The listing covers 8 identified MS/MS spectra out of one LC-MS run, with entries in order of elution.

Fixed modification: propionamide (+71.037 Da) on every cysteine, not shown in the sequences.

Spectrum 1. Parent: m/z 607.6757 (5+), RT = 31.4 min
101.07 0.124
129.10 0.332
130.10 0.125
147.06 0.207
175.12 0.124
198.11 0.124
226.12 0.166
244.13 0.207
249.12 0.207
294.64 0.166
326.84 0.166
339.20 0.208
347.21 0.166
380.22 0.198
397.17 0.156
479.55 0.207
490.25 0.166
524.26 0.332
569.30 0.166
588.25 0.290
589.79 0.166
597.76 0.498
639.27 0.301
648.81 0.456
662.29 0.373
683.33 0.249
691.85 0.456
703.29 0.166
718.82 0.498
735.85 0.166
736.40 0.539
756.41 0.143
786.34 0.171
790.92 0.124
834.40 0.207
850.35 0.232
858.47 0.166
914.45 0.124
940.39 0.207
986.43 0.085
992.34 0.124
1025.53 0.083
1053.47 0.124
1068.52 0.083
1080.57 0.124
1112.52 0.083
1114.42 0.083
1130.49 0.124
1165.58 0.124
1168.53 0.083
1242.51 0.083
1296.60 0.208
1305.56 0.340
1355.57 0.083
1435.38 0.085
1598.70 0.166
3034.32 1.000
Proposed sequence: DKINELHEWMCQLESEKFDHM[Oxidation]ER
ID confidence: probable
Lower-ranked matches: none found
Modified residues: oxidation on M21
Molecular formula: C129H196N36O43S3
Precursor error: +0.1 ppm
Intensity explained: 47%
Bond coverage: 9 of 22
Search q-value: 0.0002
Ions assigned:
101.07 0.124 imm Q
129.10 0.332 n/a
130.10 0.125 n/a
147.06 0.207 n/a
175.12 0.124 n/a
198.11 0.124 n/a
226.12 0.166 b2-H2O
244.13 0.207 b2
249.12 0.207 n/a
294.64 0.166 n/a
326.84 0.166 n/a
339.20 0.208 b3-H2O
347.21 0.166 n/a
380.22 0.198 n/a
397.17 0.156 n/a
479.55 0.207 y11 3+
490.25 0.166 b8 2+
524.26 0.332 y4-CH4SO
569.30 0.166 n/a
588.25 0.290 y4
589.79 0.166 n/a
597.76 0.498 y9 2+
639.27 0.301 n/a
648.81 0.456 b10 2+
662.29 0.373 y10 2+
683.33 0.249 n/a
691.85 0.456 n/a
703.29 0.166 y5
718.82 0.498 y11 2+
735.85 0.166 n/a
736.40 0.539 n/a
756.41 0.143 n/a
786.34 0.171 n/a
790.92 0.124 n/a
834.40 0.207 n/a
850.35 0.232 y6
858.47 0.166 n/a
914.45 0.124 y7-CH4SO
940.39 0.207 n/a
986.43 0.085 n/a
992.34 0.124 n/a
1025.53 0.083 n/a
1053.47 0.124 n/a
1068.52 0.083 n/a
1080.57 0.124 n/a
1112.52 0.083 n/a
1114.42 0.083 n/a
1130.49 0.124 n/a
1165.58 0.124 n/a
1168.53 0.083 n/a
1242.51 0.083 n/a
1296.60 0.208 b10
1305.56 0.340 y10-H2O
1355.57 0.083 n/a
1435.38 0.085 n/a
1598.70 0.166 b12
3034.32 1.000 prec

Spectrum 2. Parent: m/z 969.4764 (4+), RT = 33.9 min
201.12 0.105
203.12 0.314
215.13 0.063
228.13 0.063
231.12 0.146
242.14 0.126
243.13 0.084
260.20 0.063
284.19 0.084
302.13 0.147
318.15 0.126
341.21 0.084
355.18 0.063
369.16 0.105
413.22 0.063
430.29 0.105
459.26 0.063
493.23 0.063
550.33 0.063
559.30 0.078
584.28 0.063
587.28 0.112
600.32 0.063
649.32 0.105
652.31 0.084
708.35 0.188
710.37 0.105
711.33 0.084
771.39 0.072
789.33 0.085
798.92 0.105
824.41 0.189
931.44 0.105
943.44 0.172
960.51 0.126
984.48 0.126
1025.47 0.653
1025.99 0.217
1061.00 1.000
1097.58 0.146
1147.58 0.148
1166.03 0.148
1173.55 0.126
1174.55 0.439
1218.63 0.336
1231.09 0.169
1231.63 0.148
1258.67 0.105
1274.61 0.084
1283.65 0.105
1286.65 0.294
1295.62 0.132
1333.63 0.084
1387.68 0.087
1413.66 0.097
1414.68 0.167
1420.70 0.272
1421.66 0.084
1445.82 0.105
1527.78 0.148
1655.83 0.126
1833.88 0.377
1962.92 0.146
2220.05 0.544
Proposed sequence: MVSLQQEKNDLQLQVASEGENLSDAEERCEGLIK
ID confidence: secure
Lower-ranked matches: none found
Modified residues: only the fixed ones
Molecular formula: C160H268N46O61S2
Precursor error: +1.0 ppm
Intensity explained: 60%
Bond coverage: 17 of 33
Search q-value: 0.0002
Ions assigned:
201.12 0.105 n/a
203.12 0.314 a2
215.13 0.063 n/a
228.13 0.063 internal QV
231.12 0.146 n/a
242.14 0.126 n/a
243.13 0.084 n/a
260.20 0.063 y2
284.19 0.084 n/a
302.13 0.147 n/a
318.15 0.126 b3
341.21 0.084 n/a
355.18 0.063 n/a
369.16 0.105 n/a
413.22 0.063 b4-H2O
430.29 0.105 n/a
459.26 0.063 n/a
493.23 0.063 n/a
550.33 0.063 n/a
559.30 0.078 b5
584.28 0.063 n/a
587.28 0.112 b10 2+
600.32 0.063 n/a
649.32 0.105 n/a
652.31 0.084 n/a
708.35 0.188 n/a
710.37 0.105 n/a
711.33 0.084 n/a
771.39 0.072 n/a
789.33 0.085 n/a
798.92 0.105 n/a
824.41 0.189 y14 2+
931.44 0.105 n/a
943.44 0.172 n/a
960.51 0.126 n/a
984.48 0.126 n/a
1025.47 0.653 y18 2+
1025.99 0.217 n/a
1061.00 1.000 y19 2+
1097.58 0.146 n/a
1147.58 0.148 y9
1166.03 0.148 y21-NH3 2+
1173.55 0.126 b10
1174.55 0.439 y21 2+
1218.63 0.336 y10
1231.09 0.169 y22 2+
1231.63 0.148 n/a
1258.67 0.105 n/a
1274.61 0.084 n/a
1283.65 0.105 n/a
1286.65 0.294 b11
1295.62 0.132 n/a
1333.63 0.084 y11
1387.68 0.087 n/a
1413.66 0.097 n/a
1414.68 0.167 b12
1420.70 0.272 y12
1421.66 0.084 n/a
1445.82 0.105 n/a
1527.78 0.148 b13
1655.83 0.126 b14
1833.88 0.377 y16
1962.92 0.146 y17
2220.05 0.544 y20

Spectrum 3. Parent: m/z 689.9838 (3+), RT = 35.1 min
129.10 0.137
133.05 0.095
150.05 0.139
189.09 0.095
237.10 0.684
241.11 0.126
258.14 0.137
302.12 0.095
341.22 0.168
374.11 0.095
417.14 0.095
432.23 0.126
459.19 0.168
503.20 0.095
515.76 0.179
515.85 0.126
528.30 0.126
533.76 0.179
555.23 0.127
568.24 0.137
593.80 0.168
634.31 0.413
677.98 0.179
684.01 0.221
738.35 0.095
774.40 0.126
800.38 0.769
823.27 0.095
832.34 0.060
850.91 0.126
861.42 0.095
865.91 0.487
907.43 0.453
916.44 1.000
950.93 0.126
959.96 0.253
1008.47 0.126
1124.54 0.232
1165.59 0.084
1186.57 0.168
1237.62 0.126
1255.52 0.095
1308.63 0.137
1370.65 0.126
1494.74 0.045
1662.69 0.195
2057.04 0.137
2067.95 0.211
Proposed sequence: YKAISEELDHALNDMTSM
ID confidence: probable
Lower-ranked matches: none found
Modified residues: none
Molecular formula: C87H138N22O32S2
Precursor error: +0.3 ppm
Intensity explained: 46%
Bond coverage: 5 of 17
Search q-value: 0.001
Ions assigned:
129.10 0.137 n/a
133.05 0.095 n/a
150.05 0.139 n/a
189.09 0.095 n/a
237.10 0.684 y2
241.11 0.126 n/a
258.14 0.137 n/a
302.12 0.095 n/a
341.22 0.168 n/a
374.11 0.095 n/a
417.14 0.095 n/a
432.23 0.126 n/a
459.19 0.168 n/a
503.20 0.095 n/a
515.76 0.179 n/a
515.85 0.126 n/a
528.30 0.126 n/a
533.76 0.179 n/a
555.23 0.127 n/a
568.24 0.137 n/a
593.80 0.168 b10 2+
634.31 0.413 n/a
677.98 0.179 n/a
684.01 0.221 n/a
738.35 0.095 n/a
774.40 0.126 n/a
800.38 0.769 b14 2+
823.27 0.095 n/a
832.34 0.060 n/a
850.91 0.126 n/a
861.42 0.095 n/a
865.91 0.487 b15 2+
907.43 0.453 b16-H2O 2+
916.44 1.000 b16 2+
950.93 0.126 b17-H2O 2+
959.96 0.253 b17 2+
1008.47 0.126 n/a
1124.54 0.232 n/a
1165.59 0.084 n/a
1186.57 0.168 b10
1237.62 0.126 n/a
1255.52 0.095 n/a
1308.63 0.137 n/a
1370.65 0.126 n/a
1494.74 0.045 n/a
1662.69 0.195 n/a
2057.04 0.137 n/a
2067.95 0.211 prec

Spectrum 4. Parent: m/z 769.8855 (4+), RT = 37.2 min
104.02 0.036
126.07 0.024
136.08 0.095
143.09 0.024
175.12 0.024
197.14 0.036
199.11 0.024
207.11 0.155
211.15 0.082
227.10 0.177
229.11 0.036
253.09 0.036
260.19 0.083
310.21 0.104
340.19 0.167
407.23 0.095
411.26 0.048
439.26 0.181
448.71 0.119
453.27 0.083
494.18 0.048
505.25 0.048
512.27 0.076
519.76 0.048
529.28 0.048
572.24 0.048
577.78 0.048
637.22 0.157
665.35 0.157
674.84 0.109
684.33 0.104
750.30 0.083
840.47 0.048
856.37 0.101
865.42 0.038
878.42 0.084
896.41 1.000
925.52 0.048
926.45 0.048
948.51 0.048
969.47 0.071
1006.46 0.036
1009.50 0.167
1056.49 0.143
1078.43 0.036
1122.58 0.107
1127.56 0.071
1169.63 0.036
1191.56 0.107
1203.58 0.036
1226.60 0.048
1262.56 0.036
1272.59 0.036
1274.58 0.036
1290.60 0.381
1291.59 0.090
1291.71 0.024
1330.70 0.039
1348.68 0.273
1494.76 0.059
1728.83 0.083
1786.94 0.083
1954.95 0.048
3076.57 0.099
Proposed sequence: YASICQM[Oxidation]HGIVPIVEPEILPDGDHDLK
ID confidence: probable
Lower-ranked matches: none found
Modified residues: oxidation on M7
Molecular formula: C136H214N34O43S2
Precursor error: +2.7 ppm
Intensity explained: 62%
Bond coverage: 7 of 26
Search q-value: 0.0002
Ions assigned:
104.02 0.036 n/a
126.07 0.024 n/a
136.08 0.095 imm Y
143.09 0.024 n/a
175.12 0.024 n/a
197.14 0.036 n/a
199.11 0.024 n/a
207.11 0.155 a2
211.15 0.082 internal PI
227.10 0.177 internal EP
229.11 0.036 n/a
253.09 0.036 n/a
260.19 0.083 y2
310.21 0.104 internal IVP
340.19 0.167 n/a
407.23 0.095 n/a
411.26 0.048 n/a
439.26 0.181 internal PIVE
448.71 0.119 y8 2+
453.27 0.083 internal PEIL
494.18 0.048 n/a
505.25 0.048 y9 2+
512.27 0.076 n/a
519.76 0.048 n/a
529.28 0.048 n/a
572.24 0.048 n/a
577.78 0.048 n/a
637.22 0.157 n/a
665.35 0.157 internal PIVEPE
674.84 0.109 y12 2+
684.33 0.104 y6
750.30 0.083 n/a
840.47 0.048 n/a
856.37 0.101 n/a
865.42 0.038 n/a
878.42 0.084 n/a
896.41 1.000 y8
925.52 0.048 n/a
926.45 0.048 n/a
948.51 0.048 n/a
969.47 0.071 b17-NH3 2+
1006.46 0.036 n/a
1009.50 0.167 y9
1056.49 0.143 n/a
1078.43 0.036 n/a
1122.58 0.107 y10
1127.56 0.071 n/a
1169.63 0.036 n/a
1191.56 0.107 n/a
1203.58 0.036 n/a
1226.60 0.048 b11-CH4SO
1262.56 0.036 n/a
1272.59 0.036 b11-H2O
1274.58 0.036 n/a
1290.60 0.381 b11
1291.59 0.090 n/a
1291.71 0.024 n/a
1330.70 0.039 n/a
1348.68 0.273 y12
1494.76 0.059 n/a
1728.83 0.083 b15
1786.94 0.083 y16
1954.95 0.048 b17
3076.57 0.099 n/a

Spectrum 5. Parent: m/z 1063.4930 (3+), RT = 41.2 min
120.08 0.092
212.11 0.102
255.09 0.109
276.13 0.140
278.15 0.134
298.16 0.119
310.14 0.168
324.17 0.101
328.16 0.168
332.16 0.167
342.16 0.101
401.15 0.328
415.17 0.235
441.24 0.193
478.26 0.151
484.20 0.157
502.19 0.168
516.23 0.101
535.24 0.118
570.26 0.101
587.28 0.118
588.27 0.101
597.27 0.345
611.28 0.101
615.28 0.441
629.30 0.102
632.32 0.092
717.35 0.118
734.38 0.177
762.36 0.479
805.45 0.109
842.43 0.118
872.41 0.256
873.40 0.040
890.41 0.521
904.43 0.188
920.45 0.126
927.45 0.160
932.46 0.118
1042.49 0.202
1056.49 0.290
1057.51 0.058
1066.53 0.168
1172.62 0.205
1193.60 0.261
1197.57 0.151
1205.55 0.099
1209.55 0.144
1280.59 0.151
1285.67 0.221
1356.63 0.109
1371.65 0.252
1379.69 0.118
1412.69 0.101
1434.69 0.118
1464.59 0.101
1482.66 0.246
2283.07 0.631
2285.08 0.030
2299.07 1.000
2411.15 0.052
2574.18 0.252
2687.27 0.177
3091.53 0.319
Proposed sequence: CPETLFQPSFIGM[Oxidation]ESAGIHETAYNSIMK
ID confidence: probable
Lower-ranked matches: none found
Modified residues: oxidation on M13
Molecular formula: C140H214N34O45S3
Precursor error: -2.9 ppm
Intensity explained: 45%
Bond coverage: 10 of 27
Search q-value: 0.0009
Ions assigned:
120.08 0.092 imm F
212.11 0.102 n/a
255.09 0.109 n/a
276.13 0.140 n/a
278.15 0.134 y2
298.16 0.119 n/a
310.14 0.168 n/a
324.17 0.101 n/a
328.16 0.168 n/a
332.16 0.167 internal PSF
342.16 0.101 n/a
401.15 0.328 b3
415.17 0.235 n/a
441.24 0.193 n/a
478.26 0.151 y4
484.20 0.157 n/a
502.19 0.168 b4
516.23 0.101 n/a
535.24 0.118 n/a
570.26 0.101 n/a
587.28 0.118 a5
588.27 0.101 y10-H2O 2+
597.27 0.345 b5-H2O
611.28 0.101 n/a
615.28 0.441 b5
629.30 0.102 n/a
632.32 0.092 n/a
717.35 0.118 n/a
734.38 0.177 n/a
762.36 0.479 b6
805.45 0.109 n/a
842.43 0.118 n/a
872.41 0.256 b7-H2O
873.40 0.040 n/a
890.41 0.521 b7
904.43 0.188 n/a
920.45 0.126 n/a
927.45 0.160 y8
932.46 0.118 n/a
1042.49 0.202 n/a
1056.49 0.290 y9
1057.51 0.058 prec-H2O 3+
1066.53 0.168 n/a
1172.62 0.205 n/a
1193.60 0.261 n/a
1197.57 0.151 n/a
1205.55 0.099 y22-NH3 2+
1209.55 0.144 n/a
1280.59 0.151 n/a
1285.67 0.221 n/a
1356.63 0.109 n/a
1371.65 0.252 n/a
1379.69 0.118 n/a
1412.69 0.101 n/a
1434.69 0.118 y13
1464.59 0.101 n/a
1482.66 0.246 n/a
2283.07 0.631 n/a
2285.08 0.030 n/a
2299.07 1.000 y21
2411.15 0.052 n/a
2574.18 0.252 y23
2687.27 0.177 y24
3091.53 0.319 n/a

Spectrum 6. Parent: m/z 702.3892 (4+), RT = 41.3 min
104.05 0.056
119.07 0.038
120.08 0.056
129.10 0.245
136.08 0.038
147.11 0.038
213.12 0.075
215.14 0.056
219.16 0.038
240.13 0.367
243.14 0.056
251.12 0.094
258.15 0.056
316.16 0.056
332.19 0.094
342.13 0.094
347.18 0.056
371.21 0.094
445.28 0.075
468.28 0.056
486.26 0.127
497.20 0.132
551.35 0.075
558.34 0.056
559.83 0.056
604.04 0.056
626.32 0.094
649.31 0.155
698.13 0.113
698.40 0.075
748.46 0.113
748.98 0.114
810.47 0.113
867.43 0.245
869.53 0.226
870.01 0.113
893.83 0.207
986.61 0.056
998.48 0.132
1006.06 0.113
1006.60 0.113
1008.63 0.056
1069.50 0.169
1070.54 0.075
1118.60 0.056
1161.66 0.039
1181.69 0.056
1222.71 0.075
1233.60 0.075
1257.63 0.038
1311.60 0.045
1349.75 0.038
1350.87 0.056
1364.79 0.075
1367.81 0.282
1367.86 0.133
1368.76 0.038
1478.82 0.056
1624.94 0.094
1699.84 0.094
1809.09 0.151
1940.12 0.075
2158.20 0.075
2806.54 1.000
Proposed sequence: KELDYFAMALEKPQRPFLAILGGAK
ID confidence: secure
Lower-ranked matches: none found
Modified residues: none
Molecular formula: C131H208N32O34S
Precursor error: +0.9 ppm
Intensity explained: 61%
Bond coverage: 13 of 24
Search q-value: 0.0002
Ions assigned:
104.05 0.056 imm M
119.07 0.038 n/a
120.08 0.056 n/a
129.10 0.245 y1-H2O
136.08 0.038 n/a
147.11 0.038 y1
213.12 0.075 n/a
215.14 0.056 n/a
219.16 0.038 n/a
240.13 0.367 b2-H2O
243.14 0.056 n/a
251.12 0.094 n/a
258.15 0.056 n/a
316.16 0.056 b5-H2O 2+
332.19 0.094 y4
342.13 0.094 n/a
347.18 0.056 n/a
371.21 0.094 n/a
445.28 0.075 y5
468.28 0.056 internal LEKP
486.26 0.127 b4
497.20 0.132 internal DYFA
551.35 0.075 n/a
558.34 0.056 n/a
559.83 0.056 n/a
604.04 0.056 n/a
626.32 0.094 n/a
649.31 0.155 b5
698.13 0.113 prec-NH3 4+
698.40 0.075 n/a
748.46 0.113 y14 2+
748.98 0.114 n/a
810.47 0.113 n/a
867.43 0.245 b7
869.53 0.226 y16 2+
870.01 0.113 n/a
893.83 0.207 n/a
986.61 0.056 y10
998.48 0.132 b8
1006.06 0.113 y19 2+
1006.60 0.113 n/a
1008.63 0.056 n/a
1069.50 0.169 b9
1070.54 0.075 n/a
1118.60 0.056 n/a
1161.66 0.039 n/a
1181.69 0.056 n/a
1222.71 0.075 n/a
1233.60 0.075 n/a
1257.63 0.038 n/a
1311.60 0.045 b11
1349.75 0.038 n/a
1350.87 0.056 n/a
1364.79 0.075 n/a
1367.81 0.282 y13
1367.86 0.133 n/a
1368.76 0.038 n/a
1478.82 0.056 n/a
1624.94 0.094 y15
1699.84 0.094 n/a
1809.09 0.151 y17
1940.12 0.075 y18
2158.20 0.075 y20
2806.54 1.000 prec

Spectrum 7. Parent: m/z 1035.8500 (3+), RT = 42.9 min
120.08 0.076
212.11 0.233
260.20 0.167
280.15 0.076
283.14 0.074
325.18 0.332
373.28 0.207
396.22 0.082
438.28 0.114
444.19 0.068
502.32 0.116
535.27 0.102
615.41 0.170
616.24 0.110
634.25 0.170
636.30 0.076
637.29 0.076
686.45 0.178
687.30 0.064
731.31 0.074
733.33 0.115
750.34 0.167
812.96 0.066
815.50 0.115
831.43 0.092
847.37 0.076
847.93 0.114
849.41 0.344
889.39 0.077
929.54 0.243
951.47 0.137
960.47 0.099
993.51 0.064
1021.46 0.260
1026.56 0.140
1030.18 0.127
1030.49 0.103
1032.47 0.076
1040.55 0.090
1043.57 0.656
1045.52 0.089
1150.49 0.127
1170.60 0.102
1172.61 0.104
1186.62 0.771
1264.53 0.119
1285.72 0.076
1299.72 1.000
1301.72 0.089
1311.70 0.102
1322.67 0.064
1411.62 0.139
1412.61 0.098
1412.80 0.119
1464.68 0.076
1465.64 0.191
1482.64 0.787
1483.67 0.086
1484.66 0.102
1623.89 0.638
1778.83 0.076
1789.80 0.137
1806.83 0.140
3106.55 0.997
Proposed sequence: YGQDATNVGDEGGFAPNILENKEALELIK
ID confidence: probable
Lower-ranked matches: none found
Modified residues: none
Molecular formula: C136H213N35O48
Precursor error: -0.7 ppm
Intensity explained: 23%
Bond coverage: 11 of 28
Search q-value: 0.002
Ions assigned:
120.08 0.076 imm F
212.11 0.233 n/a
260.20 0.167 y2
280.15 0.076 n/a
283.14 0.074 n/a
325.18 0.332 n/a
373.28 0.207 y3
396.22 0.082 n/a
438.28 0.114 n/a
444.19 0.068 n/a
502.32 0.116 y4
535.27 0.102 n/a
615.41 0.170 y5
616.24 0.110 n/a
634.25 0.170 n/a
636.30 0.076 n/a
637.29 0.076 n/a
686.45 0.178 y6
687.30 0.064 n/a
731.31 0.074 n/a
733.33 0.115 n/a
750.34 0.167 n/a
812.96 0.066 n/a
815.50 0.115 y7
831.43 0.092 n/a
847.37 0.076 n/a
847.93 0.114 n/a
849.41 0.344 n/a
889.39 0.077 b9-NH3
929.54 0.243 n/a
951.47 0.137 n/a
960.47 0.099 n/a
993.51 0.064 n/a
1021.46 0.260 n/a
1026.56 0.140 n/a
1030.18 0.127 prec-NH3 3+
1030.49 0.103 n/a
1032.47 0.076 n/a
1040.55 0.090 n/a
1043.57 0.656 n/a
1045.52 0.089 n/a
1150.49 0.127 b11
1170.60 0.102 n/a
1172.61 0.104 n/a
1186.62 0.771 n/a
1264.53 0.119 b13
1285.72 0.076 n/a
1299.72 1.000 n/a
1301.72 0.089 n/a
1311.70 0.102 n/a
1322.67 0.064 n/a
1411.62 0.139 b14
1412.61 0.098 n/a
1412.80 0.119 n/a
1464.68 0.076 n/a
1465.64 0.191 n/a
1482.64 0.787 b15
1483.67 0.086 n/a
1484.66 0.102 n/a
1623.89 0.638 n/a
1778.83 0.076 a18
1789.80 0.137 b18-NH3
1806.83 0.140 b18
3106.55 0.997 n/a

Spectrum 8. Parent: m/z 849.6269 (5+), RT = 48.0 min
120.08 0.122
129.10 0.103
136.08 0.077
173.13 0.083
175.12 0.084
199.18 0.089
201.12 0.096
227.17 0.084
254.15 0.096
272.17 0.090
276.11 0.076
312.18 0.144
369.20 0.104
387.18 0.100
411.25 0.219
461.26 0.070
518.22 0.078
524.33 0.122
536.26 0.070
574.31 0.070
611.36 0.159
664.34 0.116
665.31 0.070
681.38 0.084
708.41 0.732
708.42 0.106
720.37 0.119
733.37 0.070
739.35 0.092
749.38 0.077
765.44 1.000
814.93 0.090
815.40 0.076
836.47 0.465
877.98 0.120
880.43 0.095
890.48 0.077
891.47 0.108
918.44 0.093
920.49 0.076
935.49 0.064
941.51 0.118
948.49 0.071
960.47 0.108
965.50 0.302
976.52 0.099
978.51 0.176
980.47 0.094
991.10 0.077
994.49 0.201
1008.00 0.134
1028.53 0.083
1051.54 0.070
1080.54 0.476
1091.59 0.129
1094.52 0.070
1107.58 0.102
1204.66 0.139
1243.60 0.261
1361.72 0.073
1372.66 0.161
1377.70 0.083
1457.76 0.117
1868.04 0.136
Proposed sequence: KYSVWIGGSILASLSTFQQM[Oxidation]WISKQEYDESGPSIVHR
ID confidence: probable
Lower-ranked matches: none found
Modified residues: oxidation on M20
Molecular formula: C192H291N49O58S
Precursor error: -1.6 ppm
Intensity explained: 39%
Bond coverage: 14 of 36
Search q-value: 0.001
Ions assigned:
120.08 0.122 imm F
129.10 0.103 n/a
136.08 0.077 imm Y
173.13 0.083 n/a
175.12 0.084 y1
199.18 0.089 n/a
201.12 0.096 n/a
227.17 0.084 n/a
254.15 0.096 n/a
272.17 0.090 n/a
276.11 0.076 n/a
312.18 0.144 y2
369.20 0.104 n/a
387.18 0.100 n/a
411.25 0.219 y3
461.26 0.070 n/a
518.22 0.078 n/a
524.33 0.122 y4
536.26 0.070 n/a
574.31 0.070 n/a
611.36 0.159 y5
664.34 0.116 b5
665.31 0.070 n/a
681.38 0.084 n/a
708.41 0.732 y6
708.42 0.106 n/a
720.37 0.119 n/a
733.37 0.070 n/a
739.35 0.092 n/a
749.38 0.077 n/a
765.44 1.000 y7
814.93 0.090 n/a
815.40 0.076 n/a
836.47 0.465 n/a
877.98 0.120 n/a
880.43 0.095 n/a
890.48 0.077 n/a
891.47 0.108 b8
918.44 0.093 n/a
920.49 0.076 n/a
935.49 0.064 n/a
941.51 0.118 n/a
948.49 0.071 n/a
960.47 0.108 n/a
965.50 0.302 n/a
976.52 0.099 n/a
978.51 0.176 b9
980.47 0.094 n/a
991.10 0.077 n/a
994.49 0.201 n/a
1008.00 0.134 n/a
1028.53 0.083 n/a
1051.54 0.070 n/a
1080.54 0.476 n/a
1091.59 0.129 b10
1094.52 0.070 n/a
1107.58 0.102 b20 2+
1204.66 0.139 b11
1243.60 0.261 n/a
1361.72 0.073 n/a
1372.66 0.161 y36 3+
1377.70 0.083 n/a
1457.76 0.117 n/a
1868.04 0.136 n/a

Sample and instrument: Biological source: Dicentrarchus labrax. Myofibrillar (Tris/DTT/SDS) or sarcoplasmic (Tris) muscle extracts, acrylamide alkylation, short-GeLC in-gel trypsin digestion, C18 cleanup; nanoLC ChromXP C18 45 min gradient, TripleTOF 5600, IDA library of pooled mixture then SWATH per pool. Sample conditions: run type: pooled QC. Protease for the digest: trypsin. Spectrometer: TripleTOF 5600.